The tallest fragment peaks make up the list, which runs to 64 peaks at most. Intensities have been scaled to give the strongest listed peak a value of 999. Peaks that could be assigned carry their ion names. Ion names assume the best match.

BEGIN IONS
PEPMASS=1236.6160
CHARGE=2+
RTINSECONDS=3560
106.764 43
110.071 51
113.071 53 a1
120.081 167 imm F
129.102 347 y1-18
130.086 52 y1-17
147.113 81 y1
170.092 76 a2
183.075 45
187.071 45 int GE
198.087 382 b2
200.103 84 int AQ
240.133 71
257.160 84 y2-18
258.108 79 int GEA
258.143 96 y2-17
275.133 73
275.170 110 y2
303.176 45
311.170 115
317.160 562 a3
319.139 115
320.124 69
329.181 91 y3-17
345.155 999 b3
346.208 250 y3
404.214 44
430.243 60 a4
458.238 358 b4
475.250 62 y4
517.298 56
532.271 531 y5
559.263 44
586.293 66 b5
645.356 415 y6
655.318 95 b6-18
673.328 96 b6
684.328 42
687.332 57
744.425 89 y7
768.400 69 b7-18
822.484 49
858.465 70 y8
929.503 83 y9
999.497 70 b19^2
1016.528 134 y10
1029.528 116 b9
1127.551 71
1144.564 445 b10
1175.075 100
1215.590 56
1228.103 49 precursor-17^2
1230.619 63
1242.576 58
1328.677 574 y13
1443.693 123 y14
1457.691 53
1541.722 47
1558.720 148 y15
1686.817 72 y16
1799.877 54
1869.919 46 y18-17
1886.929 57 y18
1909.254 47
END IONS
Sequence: [Delta:H(2)C(2)]-NGFIQSLKDDPSQSANVLGEAQK
Estimated probability: 90%
Explained intensity: 83%; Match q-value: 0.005; Protein: Immunoglobulin G-binding protein A (spa, P38507); Position in protein: 62-84; Neutral mass: 2471.217 Da; Residues whose order the peaks leave open: N1-G2, P11-Q13

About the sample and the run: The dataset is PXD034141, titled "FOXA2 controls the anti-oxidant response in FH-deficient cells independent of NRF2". The sample comes from Mus musculus. Sample details: strain: Fh1-/- clone 1 cell line; material: cells; genotype: Fh1 knockout; time: 48 hours culture; extract: RIME immunoprecipitation, on-bead tryptic digest. Digestion protease: trypsin. Fragmentation by HCD; spectra measured on Q Exactive HF.